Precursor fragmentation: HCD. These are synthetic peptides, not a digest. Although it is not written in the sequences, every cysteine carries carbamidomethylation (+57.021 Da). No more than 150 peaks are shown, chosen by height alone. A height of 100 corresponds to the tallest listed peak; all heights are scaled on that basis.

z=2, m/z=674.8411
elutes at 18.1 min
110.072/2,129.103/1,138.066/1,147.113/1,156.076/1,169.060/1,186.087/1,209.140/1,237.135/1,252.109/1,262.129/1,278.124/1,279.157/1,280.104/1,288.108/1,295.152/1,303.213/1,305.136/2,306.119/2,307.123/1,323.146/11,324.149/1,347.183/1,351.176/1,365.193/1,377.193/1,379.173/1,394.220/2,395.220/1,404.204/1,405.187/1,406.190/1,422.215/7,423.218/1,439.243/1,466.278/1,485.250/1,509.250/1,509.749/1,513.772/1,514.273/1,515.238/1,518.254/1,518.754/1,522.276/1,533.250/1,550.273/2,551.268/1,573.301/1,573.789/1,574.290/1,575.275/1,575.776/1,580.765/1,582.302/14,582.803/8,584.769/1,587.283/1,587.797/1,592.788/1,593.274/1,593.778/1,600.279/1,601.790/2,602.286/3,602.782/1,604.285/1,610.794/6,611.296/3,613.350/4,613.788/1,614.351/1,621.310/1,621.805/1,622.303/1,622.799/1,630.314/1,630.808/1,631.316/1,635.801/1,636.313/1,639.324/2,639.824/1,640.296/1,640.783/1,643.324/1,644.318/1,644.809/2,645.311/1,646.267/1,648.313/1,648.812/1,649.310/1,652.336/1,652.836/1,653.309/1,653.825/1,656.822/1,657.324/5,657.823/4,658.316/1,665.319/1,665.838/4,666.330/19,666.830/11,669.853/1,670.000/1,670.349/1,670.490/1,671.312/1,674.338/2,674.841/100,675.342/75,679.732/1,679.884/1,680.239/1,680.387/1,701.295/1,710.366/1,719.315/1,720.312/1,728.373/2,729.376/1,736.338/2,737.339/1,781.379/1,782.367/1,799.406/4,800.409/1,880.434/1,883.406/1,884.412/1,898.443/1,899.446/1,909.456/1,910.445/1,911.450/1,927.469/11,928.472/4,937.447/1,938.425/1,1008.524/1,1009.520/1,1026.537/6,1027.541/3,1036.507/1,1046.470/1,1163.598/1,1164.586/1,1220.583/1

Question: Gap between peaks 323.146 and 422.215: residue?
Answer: Observed difference: 99.069. Matching residue: valine (V). Residue mass: 99.068.

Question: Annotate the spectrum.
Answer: 147.11 y1 +K, 303.21 y2 +R, 466.28 y3 +Y, 613.35 y4 +F, 728.37 y5 +D, 799.41 y6 +A, 927.47 y7 +Q, 1026.54 y8 +V, 513.77 y8^2+, 1163.60 y9 +H, 582.30 y9^2+, 639.32 y10^2+ +N, 186.09 b2 +AN, 323.15 b3 +H, 422.22 b4 +V, 550.27 b5 +Q, 621.31 b6 +A, 736.34 b7 +D, 883.41 b8 +F, 1046.47 b9 +Y, 601.79 b10^2+ +R, 129.10 y1-18, 710.37 y5-18, 909.46 y7-18, 910.45 y7-17, 1008.52 y8-18, 573.30 y9-18^2+, 573.79 y9-17^2+, 630.31 y10-18^2+, 630.81 y10-17^2+, 169.06 b2-17, 305.14 b3-18, 306.12 b3-17, 404.20 b4-18, 405.19 b4-17, 533.25 b5-17, 604.29 b6-17, 719.32 b7-17, 592.79 b10-18^2+, 593.27 b10-17^2+, 295.15 a3, 394.22 a4, 522.28 a5, 665.84 p-18^2+, 666.33 p-17^2+, 674.84 p^2+, 209.14 int(HV-28), 237.14 int(HV), 252.11 int(NH), 351.18 int(NHV), 365.19 int(HVQ), 110.07 immonium H, 307.12 b3-17 iso1, 324.15 b3 iso1, 395.22 a4 iso1, 406.19 b4-17 iso1, 423.22 b4 iso1, 514.27 y8^2+ iso1, 574.29 y9-17^2+ iso1, 582.80 y9^2+ iso1, 593.78 b10-17^2+ iso1, 602.29 b10^2+ iso1, 614.35 y4 iso1, 639.82 y10^2+ iso1, 666.83 p-17^2+ iso1, 675.34 p^2+ iso1, 720.31 b7-17 iso1, 729.38 y5 iso1, 737.34 b7 iso1, 800.41 y6 iso1, 884.41 b8 iso1, 911.45 y7-17 iso1, 928.47 y7 iso1, 1027.54 y8 iso1

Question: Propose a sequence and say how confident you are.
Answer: ANHVQADFYRK - secure, 99%

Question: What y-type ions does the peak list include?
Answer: y1, y2, y3, y4, y5, y6, y7, y8, y9 and y10.